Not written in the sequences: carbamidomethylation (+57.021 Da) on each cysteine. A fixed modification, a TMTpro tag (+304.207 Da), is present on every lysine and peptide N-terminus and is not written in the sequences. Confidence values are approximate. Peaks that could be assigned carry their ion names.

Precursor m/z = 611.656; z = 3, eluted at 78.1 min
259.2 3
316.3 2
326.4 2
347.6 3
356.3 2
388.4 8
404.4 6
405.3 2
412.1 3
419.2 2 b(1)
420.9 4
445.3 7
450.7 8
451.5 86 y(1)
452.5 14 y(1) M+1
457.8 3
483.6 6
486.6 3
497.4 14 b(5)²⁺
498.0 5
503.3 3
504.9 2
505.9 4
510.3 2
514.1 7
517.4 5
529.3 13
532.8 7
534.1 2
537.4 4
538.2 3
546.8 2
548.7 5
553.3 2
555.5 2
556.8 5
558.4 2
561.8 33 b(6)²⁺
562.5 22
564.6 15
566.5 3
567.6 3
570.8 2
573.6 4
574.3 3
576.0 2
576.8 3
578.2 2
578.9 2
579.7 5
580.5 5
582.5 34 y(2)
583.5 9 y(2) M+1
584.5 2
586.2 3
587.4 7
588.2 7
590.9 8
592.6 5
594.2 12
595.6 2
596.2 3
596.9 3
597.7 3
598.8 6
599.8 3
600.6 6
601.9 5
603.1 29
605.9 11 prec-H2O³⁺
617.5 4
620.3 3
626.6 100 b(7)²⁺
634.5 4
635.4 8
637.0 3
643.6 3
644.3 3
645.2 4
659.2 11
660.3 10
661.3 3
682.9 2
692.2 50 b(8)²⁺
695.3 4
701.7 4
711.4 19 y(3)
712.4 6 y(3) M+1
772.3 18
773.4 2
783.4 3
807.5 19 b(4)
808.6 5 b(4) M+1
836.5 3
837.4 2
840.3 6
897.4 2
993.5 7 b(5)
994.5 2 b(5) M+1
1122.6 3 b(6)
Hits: {"NLQM[+15.9949]WEEMK": "99%"}
Modified residues: oxidation on M4
Molecular formula: C68[13C]14H131N15[15N]4O23S2
Theoretical neutral mass: 1831.9458 Da
Share of listed intensity explained: 50%
Bond coverage: 6 of 8
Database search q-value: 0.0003
Observed mass: 1831.946 Da
Order not shown by the fragments: L2-M4

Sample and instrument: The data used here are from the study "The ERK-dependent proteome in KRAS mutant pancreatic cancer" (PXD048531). Taxonomy: Homo sapiens. Recorded for this sample: material: cultured cells; health: pancreatic ductal adenocarcinoma (KRAS mutant); extract: total peptides (global proteome); multiplexed conditions: SCH772984 1 uM vs vehicle (DMSO), 1 h and 24 h; fraction: 8. The sample was digested using trypsin. These are CID spectra acquired on Orbitrap Fusion Lumos. Low-resolution MS/MS; allow 0.5 m/z on fragment masses.